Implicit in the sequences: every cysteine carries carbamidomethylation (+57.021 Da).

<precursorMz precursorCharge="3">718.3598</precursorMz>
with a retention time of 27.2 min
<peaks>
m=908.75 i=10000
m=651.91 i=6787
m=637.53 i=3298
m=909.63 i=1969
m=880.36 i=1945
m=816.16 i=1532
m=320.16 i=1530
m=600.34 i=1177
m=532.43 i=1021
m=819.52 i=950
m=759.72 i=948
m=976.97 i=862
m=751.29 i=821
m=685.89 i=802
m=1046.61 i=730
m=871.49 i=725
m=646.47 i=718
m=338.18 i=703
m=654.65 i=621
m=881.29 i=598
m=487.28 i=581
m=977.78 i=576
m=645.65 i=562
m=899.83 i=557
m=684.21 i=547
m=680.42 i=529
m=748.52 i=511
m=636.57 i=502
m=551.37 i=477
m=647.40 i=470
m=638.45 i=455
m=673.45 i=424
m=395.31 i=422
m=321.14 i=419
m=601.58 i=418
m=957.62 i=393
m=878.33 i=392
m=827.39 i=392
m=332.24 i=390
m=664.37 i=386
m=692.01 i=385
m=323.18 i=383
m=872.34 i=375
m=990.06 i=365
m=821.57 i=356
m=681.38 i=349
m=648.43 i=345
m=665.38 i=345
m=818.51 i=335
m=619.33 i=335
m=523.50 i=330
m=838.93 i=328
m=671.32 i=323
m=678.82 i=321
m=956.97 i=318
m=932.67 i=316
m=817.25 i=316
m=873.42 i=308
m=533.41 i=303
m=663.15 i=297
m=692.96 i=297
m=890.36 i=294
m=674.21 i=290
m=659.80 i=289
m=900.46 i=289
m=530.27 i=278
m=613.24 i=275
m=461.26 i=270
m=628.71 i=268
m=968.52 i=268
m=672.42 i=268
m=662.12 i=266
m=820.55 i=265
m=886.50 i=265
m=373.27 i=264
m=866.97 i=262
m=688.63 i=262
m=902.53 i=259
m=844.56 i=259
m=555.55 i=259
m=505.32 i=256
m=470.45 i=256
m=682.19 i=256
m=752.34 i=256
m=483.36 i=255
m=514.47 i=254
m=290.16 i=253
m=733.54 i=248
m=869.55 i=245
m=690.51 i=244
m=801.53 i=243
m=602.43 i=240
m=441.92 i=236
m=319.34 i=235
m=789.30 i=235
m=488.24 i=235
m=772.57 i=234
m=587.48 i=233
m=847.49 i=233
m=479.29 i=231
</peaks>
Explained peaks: {"320.16": "b3-H2O", "338.18": "b3", "600.34": "y16-H2O+++ or y16-NH3+++", "637.53": "y11++", "651.91": "y17+++", "751.29": "b7", "752.34": "b7 isotope", "759.72": "y13++", "816.16": "y14++", "847.49": "y7", "880.36": "b8", "881.29": "b8 isotope", "908.75": "y16++", "976.97": "y17++", "1046.61": "y9"}
Candidate: SLHGQLDEARAQNSQLTER [near certain]
Modifications: none
Calculated mass: 2152.0621 Da
Error: -2.1 ppm
Intensity explained: 49%
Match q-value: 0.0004

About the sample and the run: The material is from Ovis aries. Sample details: strain: Ile-de-France; material: granulosa cells from preovulatory follicles; fraction: gel band 1. Digestion enzyme: trypsin. MS used: LTQ Orbitrap Velos. MS2 resolution: low (0.5 m/z tolerance).